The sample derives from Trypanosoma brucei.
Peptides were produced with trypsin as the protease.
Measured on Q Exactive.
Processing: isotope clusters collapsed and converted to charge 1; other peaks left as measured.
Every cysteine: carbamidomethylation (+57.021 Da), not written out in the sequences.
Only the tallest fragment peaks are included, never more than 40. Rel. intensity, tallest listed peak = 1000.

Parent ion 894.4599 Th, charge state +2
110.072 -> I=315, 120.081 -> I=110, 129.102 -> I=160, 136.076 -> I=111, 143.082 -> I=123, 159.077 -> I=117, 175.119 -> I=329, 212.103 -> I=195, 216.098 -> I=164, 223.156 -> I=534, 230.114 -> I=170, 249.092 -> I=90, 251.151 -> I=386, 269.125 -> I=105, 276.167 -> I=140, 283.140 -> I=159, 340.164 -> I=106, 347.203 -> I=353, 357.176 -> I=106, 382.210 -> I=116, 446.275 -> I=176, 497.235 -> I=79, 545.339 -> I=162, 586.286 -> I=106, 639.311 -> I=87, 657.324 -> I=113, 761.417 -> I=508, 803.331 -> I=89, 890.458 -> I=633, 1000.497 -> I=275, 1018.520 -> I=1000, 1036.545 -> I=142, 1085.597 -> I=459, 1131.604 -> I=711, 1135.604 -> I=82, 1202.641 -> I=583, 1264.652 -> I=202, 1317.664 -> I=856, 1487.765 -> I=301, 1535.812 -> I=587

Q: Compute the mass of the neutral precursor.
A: 1786.905 Da, the result of (m/z minus 1.00728) times 2.

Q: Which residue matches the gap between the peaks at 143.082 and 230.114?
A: The gap equals 87.032 and corresponds to serine (S), which has a residue mass of 87.032.

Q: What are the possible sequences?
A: AASAGLDALQESEVVATR, 0.99

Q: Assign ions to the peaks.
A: [(143.082, "b2"), (159.077, "int(AS)"), (175.119, "y1"), (212.103, "b3-18"), (216.098, "int(SAG)"), (230.114, "b3"), (276.167, "y2"), (283.140, "b4-18"), (340.164, "b5-18"), (347.203, "y3"), (357.176, "int(AGLD)"), (446.275, "y4"), (545.339, "y5"), (586.286, "b7"), (639.311, "b8-18"), (657.324, "b8"), (761.417, "y7"), (890.458, "y8"), (1000.497, "y9-18"), (1018.520, "y9"), (1131.604, "y10"), (1202.641, "y11"), (1317.664, "y12"), (1487.765, "y14")]